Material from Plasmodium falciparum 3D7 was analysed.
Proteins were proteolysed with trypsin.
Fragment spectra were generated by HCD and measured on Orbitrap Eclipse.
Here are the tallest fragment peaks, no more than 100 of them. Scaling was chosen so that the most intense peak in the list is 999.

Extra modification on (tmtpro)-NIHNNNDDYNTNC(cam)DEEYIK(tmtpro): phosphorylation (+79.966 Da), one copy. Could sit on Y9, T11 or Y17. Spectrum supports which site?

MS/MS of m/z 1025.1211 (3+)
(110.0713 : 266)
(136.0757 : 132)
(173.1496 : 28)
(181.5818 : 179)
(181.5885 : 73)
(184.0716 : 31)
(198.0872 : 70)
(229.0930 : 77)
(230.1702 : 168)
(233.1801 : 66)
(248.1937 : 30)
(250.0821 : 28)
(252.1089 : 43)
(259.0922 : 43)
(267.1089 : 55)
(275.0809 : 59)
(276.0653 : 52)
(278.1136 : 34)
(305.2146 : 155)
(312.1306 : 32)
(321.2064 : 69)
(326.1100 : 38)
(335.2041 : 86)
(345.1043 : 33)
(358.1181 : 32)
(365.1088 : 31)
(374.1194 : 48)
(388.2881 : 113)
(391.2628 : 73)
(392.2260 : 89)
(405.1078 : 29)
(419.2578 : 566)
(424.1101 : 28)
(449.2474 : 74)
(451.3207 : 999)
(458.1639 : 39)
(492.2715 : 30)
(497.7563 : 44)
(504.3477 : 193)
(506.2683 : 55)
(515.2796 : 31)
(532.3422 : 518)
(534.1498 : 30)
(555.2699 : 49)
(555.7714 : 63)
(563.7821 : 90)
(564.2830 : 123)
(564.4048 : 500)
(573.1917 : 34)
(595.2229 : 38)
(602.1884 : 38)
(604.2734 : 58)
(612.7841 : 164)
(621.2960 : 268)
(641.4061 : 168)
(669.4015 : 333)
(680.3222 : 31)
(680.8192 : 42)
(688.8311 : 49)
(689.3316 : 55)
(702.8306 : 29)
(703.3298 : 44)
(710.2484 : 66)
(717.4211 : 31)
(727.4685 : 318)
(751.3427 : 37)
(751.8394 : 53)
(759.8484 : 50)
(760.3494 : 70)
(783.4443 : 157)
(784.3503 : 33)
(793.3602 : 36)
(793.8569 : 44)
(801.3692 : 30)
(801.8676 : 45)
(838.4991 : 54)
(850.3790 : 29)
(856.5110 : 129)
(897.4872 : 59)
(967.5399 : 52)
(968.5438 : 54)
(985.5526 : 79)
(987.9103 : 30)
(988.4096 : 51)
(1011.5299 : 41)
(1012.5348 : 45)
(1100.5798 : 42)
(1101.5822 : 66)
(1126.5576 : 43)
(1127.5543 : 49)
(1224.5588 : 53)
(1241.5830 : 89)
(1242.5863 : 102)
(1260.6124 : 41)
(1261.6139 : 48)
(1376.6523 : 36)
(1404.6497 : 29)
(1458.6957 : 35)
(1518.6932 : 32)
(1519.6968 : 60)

ion(s): b10(2+) at 759.8484, b9 at 1404.6497 and b10 at 1518.6932 | fits: T11 | does not fit: Y9. Looking at y3 at 727.4685, y4 at 856.5110 and y5 at 985.5526, the match is with T11, not with Y17. The site turns out to be T11: (tmtpro)-NIHNNNDDYNT(ph)NC(cam)DEEYIK(tmtpro).

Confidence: 99%
Peak assignments: y1 = 451.32, y2 = 564.40, y3 = 727.47, y4 = 856.51, y5 = 985.55, y6 = 1100.58, y7 = 1260.61, b1 = 419.26, b2 = 532.34, b3 = 669.40, b3(2+) = 335.20, b4 = 783.44, b4(2+) = 392.23, b5 = 897.49, b5(2+) = 449.25, b6 = 1011.53, b6(2+) = 506.27, b7 = 1126.56, b7(2+) = 563.78, b8 = 1241.58, b8(2+) = 621.30, b9 = 1404.65, b9(2+) = 702.83, b10 = 1518.69, b10(2+) = 759.85, y4-18 = 838.50, y5-18 = 967.54, b6-17(2+) = 497.76, b7-17(2+) = 555.27, b8-17 = 1224.56, b8-17(2+) = 612.78, b10-17(2+) = 751.34, b11-98(2+) = 801.37, a1 = 391.26, a2 = 504.35, a3 = 641.41, a9 = 1376.65, internal NN = 229.09, internal HN = 252.11, internal EE = 259.09, internal NC(cam) = 275.08, internal C(cam)D = 276.07, internal YN = 278.11, internal NDD = 345.10, internal DEE = 374.12, internal C(cam)DE = 405.11, internal NNND = 458.16, internal C(cam)DEE = 534.15, H immonium = 110.07, Y immonium = 136.08, cleaved tag = 305.21, b7-17(2+) iso1 = 555.77, b7(2+) iso1 = 564.28, b9(2+) iso1 = 703.33, b10-17(2+) iso1 = 751.84, b10(2+) iso1 = 760.35, b11-98(2+) iso1 = 801.87, y5-18 iso1 = 968.54, b6 iso1 = 1012.53, b7 iso1 = 1127.55, b8 iso1 = 1242.59, y7 iso1 = 1261.61